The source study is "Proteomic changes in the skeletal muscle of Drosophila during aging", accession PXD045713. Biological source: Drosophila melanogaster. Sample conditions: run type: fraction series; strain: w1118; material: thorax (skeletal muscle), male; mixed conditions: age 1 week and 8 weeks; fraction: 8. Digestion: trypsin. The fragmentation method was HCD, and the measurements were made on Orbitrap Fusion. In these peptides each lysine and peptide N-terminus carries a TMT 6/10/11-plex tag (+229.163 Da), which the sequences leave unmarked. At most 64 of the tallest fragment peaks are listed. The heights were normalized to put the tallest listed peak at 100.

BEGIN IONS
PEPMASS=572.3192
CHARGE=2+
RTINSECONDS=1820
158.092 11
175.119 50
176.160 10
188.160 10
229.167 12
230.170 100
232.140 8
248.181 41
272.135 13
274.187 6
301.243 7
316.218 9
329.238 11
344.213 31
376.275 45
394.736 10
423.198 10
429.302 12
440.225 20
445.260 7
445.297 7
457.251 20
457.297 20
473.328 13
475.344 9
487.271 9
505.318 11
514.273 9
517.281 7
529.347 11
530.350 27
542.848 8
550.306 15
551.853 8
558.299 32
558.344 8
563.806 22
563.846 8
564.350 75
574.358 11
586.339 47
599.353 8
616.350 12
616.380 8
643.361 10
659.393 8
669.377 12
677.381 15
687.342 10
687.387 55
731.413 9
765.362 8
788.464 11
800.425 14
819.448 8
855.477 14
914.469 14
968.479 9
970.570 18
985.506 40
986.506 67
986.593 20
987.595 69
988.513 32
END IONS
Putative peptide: NLETPANR
Posterior probability: 0.99
Modified residues: only the fixed ones
Elemental formula: C45[13C]4H83N14[15N]O16
Precursor mass error: -0.7 ppm
Bond coverage: 6 of 7
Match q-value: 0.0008
Source protein: Glutamine synthetase 1, mitochondrial (Gs1, P20477)
Order taken from the database: P5-A6
Fragment ions:
* 158.09 = y_1-NH3
* 175.12 = y_1
* 230.17 = whole tag
* 272.14 = y_2-NH3
* 316.22 = a_1
* 344.21 = b_1
* 429.30 = a_2
* 440.23 = y_4-NH3
* 457.25 = y_4
* 457.30 = b_2
* 558.30 = y_5
* 558.34 = a_3
* 563.81 = p-NH3 2+
* 586.34 = b_3
* 659.39 = a_4
* 669.38 = b_4-H2O
* 687.34 = y_6
* 687.39 = b_4
* 800.43 = y_7
* 855.48 = b_6